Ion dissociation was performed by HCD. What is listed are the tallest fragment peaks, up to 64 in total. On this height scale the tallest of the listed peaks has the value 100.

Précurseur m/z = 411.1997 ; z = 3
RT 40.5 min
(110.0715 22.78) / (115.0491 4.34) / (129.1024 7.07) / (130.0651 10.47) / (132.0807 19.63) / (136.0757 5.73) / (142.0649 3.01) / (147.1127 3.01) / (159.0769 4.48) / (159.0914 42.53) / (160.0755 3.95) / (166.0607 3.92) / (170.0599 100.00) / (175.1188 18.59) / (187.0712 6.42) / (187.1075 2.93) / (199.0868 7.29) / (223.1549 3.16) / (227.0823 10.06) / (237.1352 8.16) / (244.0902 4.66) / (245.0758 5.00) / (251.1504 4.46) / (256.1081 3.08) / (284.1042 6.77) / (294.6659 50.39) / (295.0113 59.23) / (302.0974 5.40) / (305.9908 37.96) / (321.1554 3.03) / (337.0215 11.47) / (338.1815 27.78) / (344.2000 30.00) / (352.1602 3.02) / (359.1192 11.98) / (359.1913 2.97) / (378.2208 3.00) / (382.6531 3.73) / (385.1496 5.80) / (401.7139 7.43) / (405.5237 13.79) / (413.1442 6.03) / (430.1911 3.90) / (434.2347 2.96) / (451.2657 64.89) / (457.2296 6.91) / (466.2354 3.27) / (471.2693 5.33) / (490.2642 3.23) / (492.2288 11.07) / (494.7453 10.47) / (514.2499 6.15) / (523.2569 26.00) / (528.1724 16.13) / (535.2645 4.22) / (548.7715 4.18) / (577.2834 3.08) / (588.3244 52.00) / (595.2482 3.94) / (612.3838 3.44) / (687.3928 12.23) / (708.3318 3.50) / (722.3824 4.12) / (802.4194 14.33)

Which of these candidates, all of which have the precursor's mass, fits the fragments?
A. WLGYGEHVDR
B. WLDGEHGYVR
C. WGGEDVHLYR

It's C: WGGEDVHLYR. b and y ion matches: 3 for A, 2 for B and 12 for C.

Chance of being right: 99%
What each peak is: 110.0715 is imm H | 115.0491 is GG internal | 136.0757 is imm Y | 159.0769 is GE-CO internal | 159.0914 is imm W | 175.1188 is y1 | 187.0712 is GE internal | 223.1549 is HL-CO internal | 237.1352 is VH internal | 244.0902 is GGE internal | 245.0758 is ED internal | 251.1504 is HL internal | 294.6659 is y4++ | 302.0974 is GED internal | 321.1554 is y2-NH3 | 338.1815 is y2 | 344.2000 is y5++ | 352.1602 is DVH internal | 359.1192 is GGED internal | 401.7139 is y6++ | 405.5237 is precursor-NH3+++ | 434.2347 is y3-NH3 | 451.2657 is y3 | 457.2296 is y7-H2O++ | 466.2354 is y7++ | 494.7453 is y8++ | 514.2499 is y9-H2O++ | 523.2569 is y9++ | 588.3244 is y4 | 687.3928 is y5 | 802.4194 is y6